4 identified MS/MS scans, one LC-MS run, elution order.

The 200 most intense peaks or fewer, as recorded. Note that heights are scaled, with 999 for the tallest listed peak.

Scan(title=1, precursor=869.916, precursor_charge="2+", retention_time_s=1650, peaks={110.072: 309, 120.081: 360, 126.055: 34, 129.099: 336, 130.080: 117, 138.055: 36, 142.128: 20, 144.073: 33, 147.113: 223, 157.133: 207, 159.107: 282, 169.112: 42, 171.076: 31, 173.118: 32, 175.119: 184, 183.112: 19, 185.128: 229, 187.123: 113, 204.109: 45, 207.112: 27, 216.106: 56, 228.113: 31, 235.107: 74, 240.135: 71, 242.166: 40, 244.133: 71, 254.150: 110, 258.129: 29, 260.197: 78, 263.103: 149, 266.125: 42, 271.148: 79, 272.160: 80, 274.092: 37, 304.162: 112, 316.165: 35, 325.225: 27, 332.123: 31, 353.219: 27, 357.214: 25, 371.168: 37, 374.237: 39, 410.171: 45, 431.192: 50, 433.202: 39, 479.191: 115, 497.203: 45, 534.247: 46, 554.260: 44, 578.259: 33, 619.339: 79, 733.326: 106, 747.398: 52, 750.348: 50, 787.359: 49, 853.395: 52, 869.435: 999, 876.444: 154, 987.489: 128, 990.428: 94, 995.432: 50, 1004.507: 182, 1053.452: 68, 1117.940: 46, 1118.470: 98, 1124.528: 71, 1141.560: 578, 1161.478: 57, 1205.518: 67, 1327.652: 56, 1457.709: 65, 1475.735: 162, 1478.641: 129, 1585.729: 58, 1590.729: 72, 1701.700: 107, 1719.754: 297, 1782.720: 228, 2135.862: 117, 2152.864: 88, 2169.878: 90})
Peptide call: FDFSVHQEQSGTNIK with an M+2 precursor (99%)
Annotation: 110.072 immonium H, 120.081 immonium F, 147.113 y1+, 235.107 a2+, 260.197 y2+, 263.103 b2+, 266.125 int. HQ, 357.214 y3-NH3+, 374.237 y3+, 410.171 b3+, 431.192 b7++, 479.191 b4-H2O+, 497.203 b4+, 578.259 b5-H2O+, 619.339 y6+, 733.326 b6+, 747.398 y7+, 787.359 b14-NH3++, 876.444 y8+, 987.489 y9-NH3+, 990.428 b8+, 1004.507 y9+, 1118.470 b9+, 1124.528 y10-NH3+, 1141.560 y10+, 1205.518 b10+, 1327.652 y12+, 1457.709 y13-NH3+, 1590.729 b14+

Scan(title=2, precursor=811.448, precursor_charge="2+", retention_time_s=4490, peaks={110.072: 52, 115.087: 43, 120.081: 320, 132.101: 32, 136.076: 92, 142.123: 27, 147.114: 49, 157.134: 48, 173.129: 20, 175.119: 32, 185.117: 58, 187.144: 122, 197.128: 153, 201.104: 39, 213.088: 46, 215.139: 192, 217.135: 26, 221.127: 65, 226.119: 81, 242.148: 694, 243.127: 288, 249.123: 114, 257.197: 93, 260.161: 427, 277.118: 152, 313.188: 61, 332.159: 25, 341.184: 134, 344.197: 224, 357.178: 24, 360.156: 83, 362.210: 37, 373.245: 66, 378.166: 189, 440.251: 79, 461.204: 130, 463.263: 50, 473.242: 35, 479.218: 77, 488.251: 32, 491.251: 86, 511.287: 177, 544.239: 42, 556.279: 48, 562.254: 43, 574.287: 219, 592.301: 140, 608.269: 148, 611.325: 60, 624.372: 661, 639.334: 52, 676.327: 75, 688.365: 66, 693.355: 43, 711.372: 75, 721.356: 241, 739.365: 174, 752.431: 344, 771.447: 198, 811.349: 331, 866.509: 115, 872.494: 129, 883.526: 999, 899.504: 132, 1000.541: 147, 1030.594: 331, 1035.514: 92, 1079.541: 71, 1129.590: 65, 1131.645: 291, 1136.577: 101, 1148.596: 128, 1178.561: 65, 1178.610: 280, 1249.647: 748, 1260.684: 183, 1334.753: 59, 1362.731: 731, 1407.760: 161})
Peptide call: ITFETFPDKVAIQL (99%)
Annotation: 120.081 immonium F, 132.101 y1+, 187.144 a2+, 197.128 b2-H2O+, 213.088 int. PD, 215.139 b2+, 221.127 int. TF-CO, 242.148 y2-H2O+, 249.123 int. TF, 260.161 y2+, 277.118 int. FE, 313.188 int. AIQ, 341.184 int. PDK, 344.197 b3-H2O+, 360.156 int. FPD, 362.210 b3+, 373.245 y3+, 378.166 int. TFE, 440.251 int. PDKV, 461.204 int. TFPD, 473.242 b4-H2O+, 479.218 int. TFET, 488.251 int. FPDK, 491.251 b4+, 511.287 int. PDKVA, 574.287 b5-H2O+, 592.301 b5+, 624.372 int. PDKVAI, 711.372 a6+, 721.356 b6-H2O+, 739.365 b6+, 883.526 y8+, 1030.594 y9+, 1079.541 b9+, 1131.645 y10+, 1178.610 b10+, 1249.647 b11+, 1260.684 y11+, 1362.731 b12+, 1407.760 y12+

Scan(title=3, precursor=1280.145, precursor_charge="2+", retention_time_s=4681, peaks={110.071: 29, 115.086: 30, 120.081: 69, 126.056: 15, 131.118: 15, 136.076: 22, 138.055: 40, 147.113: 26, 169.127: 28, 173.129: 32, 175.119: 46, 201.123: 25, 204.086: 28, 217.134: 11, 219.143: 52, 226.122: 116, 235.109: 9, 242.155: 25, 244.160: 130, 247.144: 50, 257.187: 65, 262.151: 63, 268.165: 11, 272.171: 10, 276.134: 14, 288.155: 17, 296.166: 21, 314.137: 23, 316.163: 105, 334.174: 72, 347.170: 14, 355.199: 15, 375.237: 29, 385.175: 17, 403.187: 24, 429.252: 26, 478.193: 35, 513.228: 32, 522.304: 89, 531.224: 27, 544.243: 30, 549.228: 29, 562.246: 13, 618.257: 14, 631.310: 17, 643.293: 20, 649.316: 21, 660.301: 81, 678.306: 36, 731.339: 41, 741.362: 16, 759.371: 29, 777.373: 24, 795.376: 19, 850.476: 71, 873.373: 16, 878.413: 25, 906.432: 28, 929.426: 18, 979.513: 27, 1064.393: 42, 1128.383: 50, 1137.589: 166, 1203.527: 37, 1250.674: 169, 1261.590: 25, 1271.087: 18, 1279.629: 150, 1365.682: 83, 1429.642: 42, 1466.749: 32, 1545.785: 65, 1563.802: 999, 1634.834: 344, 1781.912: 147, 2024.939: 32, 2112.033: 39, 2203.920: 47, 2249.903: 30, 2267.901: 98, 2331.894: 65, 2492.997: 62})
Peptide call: FVSISDQFAPTDLGTESQIFISR with an M+1 precursor (99%)
Annotation: 120.081 immonium F, 173.129 int. SI-CO, 175.119 y1+, 201.123 int. SI, 247.144 b2+, 262.151 y2+, 276.134 int. QF, 288.155 int. SIS, 314.137 int. PTD, 316.163 b3-H2O+, 334.174 b3+, 347.170 int. QFA, 375.237 y3+, 429.252 b4-H2O+, 478.193 int. SDQF, 522.304 y4+, 631.310 b6-H2O+, 649.316 b6+, 759.371 b7-H2O+, 777.373 b7+, 850.476 y7+, 906.432 b8-H2O+, 979.513 y8+, 1137.589 y10+, 1250.674 y11+, 1365.682 y12+, 1466.749 y13+, 1545.785 y14-H2O+, 1563.802 y14+, 1634.834 y15+, 1781.912 y16+, 2112.033 y19+

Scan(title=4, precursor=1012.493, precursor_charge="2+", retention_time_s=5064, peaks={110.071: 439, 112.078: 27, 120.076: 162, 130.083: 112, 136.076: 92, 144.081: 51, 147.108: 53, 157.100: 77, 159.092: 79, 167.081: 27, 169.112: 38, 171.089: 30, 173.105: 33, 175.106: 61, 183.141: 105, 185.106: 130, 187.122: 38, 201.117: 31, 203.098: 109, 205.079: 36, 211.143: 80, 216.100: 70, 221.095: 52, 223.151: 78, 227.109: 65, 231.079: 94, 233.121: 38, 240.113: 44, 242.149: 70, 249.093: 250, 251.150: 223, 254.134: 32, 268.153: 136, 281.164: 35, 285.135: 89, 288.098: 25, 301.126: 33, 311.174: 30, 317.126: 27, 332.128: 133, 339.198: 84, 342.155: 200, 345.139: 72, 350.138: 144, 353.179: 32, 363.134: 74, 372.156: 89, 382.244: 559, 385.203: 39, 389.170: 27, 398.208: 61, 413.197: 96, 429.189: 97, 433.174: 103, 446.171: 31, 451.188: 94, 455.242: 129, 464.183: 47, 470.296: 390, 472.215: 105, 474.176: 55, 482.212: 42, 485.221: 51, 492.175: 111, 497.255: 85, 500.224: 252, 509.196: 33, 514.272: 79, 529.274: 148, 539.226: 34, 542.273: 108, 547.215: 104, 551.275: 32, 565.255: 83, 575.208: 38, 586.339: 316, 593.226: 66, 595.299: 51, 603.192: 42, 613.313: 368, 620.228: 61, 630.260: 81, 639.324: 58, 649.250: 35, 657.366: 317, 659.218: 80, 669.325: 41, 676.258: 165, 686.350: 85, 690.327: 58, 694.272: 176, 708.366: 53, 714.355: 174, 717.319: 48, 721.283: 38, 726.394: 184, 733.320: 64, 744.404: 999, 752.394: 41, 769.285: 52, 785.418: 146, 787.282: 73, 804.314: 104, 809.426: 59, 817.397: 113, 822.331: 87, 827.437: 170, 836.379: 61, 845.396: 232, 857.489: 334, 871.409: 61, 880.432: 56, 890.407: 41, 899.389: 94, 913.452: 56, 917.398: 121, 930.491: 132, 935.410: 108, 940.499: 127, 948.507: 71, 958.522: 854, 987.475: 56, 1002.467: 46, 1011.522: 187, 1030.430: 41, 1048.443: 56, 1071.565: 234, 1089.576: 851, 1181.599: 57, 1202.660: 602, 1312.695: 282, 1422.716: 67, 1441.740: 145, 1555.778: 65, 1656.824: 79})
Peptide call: TTM(ox)TNEQLMTISAGFHLL (99%)
Annotation: 110.071 immonium H, 175.106 a2+, 242.149 int. QL, 251.150 int. HL, 285.135 int. FH, 332.128 b3-H2O+, 342.155 int. GFH, 345.139 int. TNE, 350.138 b3+, 363.134 int. M(ox)TN, 382.244 y3+, 433.174 b4-H2O+, 451.188 b4+, 455.242 int. GFHL, 464.183 int. TM(ox)TN, 492.175 int. M(ox)TNE, 547.215 b5-H2O+, 586.339 y5+, 657.366 y6+, 676.258 b6-H2O+, 694.272 b6+, 726.394 y7-H2O+, 744.404 y7+, 804.314 b7-H2O+, 822.331 b7+, 857.489 y8+, 871.409 b8-CH4SO+, 890.407 b16++, 917.398 b8-H2O+, 935.410 b8+, 1048.443 b9-H2O+, 1071.565 y10-H2O+, 1089.576 y10+, 1202.660 y11+, 1441.740 y13-H2O+

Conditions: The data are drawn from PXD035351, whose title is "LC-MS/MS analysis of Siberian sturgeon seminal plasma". The specimen is from Acipenser baerii. Experimental condition: material: seminal plasma; treatment: LH-RH injection. The protein sample was treated with trypsin for digestion. Which instrument? Orbitrap Exploris 480.